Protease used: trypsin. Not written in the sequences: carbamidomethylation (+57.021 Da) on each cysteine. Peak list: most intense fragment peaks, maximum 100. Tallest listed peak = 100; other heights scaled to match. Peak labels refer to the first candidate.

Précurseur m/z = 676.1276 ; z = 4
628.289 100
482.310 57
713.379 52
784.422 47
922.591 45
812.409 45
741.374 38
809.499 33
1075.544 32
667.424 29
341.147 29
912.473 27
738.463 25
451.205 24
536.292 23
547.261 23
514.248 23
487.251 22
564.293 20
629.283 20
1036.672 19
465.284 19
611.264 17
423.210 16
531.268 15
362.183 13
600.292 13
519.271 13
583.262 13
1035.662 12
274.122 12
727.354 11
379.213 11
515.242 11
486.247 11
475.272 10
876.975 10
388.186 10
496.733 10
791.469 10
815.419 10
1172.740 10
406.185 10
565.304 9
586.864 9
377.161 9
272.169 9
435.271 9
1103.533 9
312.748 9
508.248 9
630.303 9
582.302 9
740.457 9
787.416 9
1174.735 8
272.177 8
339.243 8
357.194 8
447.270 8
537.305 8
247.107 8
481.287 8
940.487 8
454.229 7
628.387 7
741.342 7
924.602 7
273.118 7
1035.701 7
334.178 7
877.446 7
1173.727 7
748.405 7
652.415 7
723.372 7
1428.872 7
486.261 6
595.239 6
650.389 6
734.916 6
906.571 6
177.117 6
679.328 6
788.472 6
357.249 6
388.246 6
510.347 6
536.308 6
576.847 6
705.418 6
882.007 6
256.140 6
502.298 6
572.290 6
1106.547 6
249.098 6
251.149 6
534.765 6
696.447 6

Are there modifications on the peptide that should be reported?
None.

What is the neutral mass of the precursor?
(m/z − 1.00728) × 4 = 2700.481 Da.

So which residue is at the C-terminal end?
R (arginine).

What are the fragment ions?
y2 +PR at 272.169 | y4 +PL at 482.310 | y6 +GK at 667.424 | y7 +A at 738.463 | y8 +A at 809.499 | y9 +L at 922.591 | y10 +L at 1035.662 | y11 +H at 1172.740 | y11++ at 586.864 | b4 at 514.248 | b5 +N at 628.289 | b6 +L at 741.374 | b7 +A at 812.409 | b9 +QY at 1103.533 | y4-NH3 at 465.284 | y6-NH3 at 650.389 | y14-NH3++ at 734.916 | y15-NH3++ at 791.469 | b5-NH3 at 611.264 | b6-H2O at 723.372 | b6-H2O++ at 362.183 | b10-NH3++ at 600.292 | a4 at 486.247 | a6 at 713.379 | a9 at 1075.544 | int. YIG at 334.178 | int. KPL at 339.243 | int. PEN at 341.147 | int. HLLA at 435.271 | int. GQQH at 451.205 | int. PENL at 454.229

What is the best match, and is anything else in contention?
MRPENLAQYIGQQHLLAAGKPLPR
Reliability: high, 99%

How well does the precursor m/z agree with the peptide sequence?
Theory gives m/z 676.1234; the error is then +6.2 ppm.

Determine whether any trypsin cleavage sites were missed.
Missed cleavages: none.

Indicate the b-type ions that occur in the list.
b4, b5, b6, b7 and b9.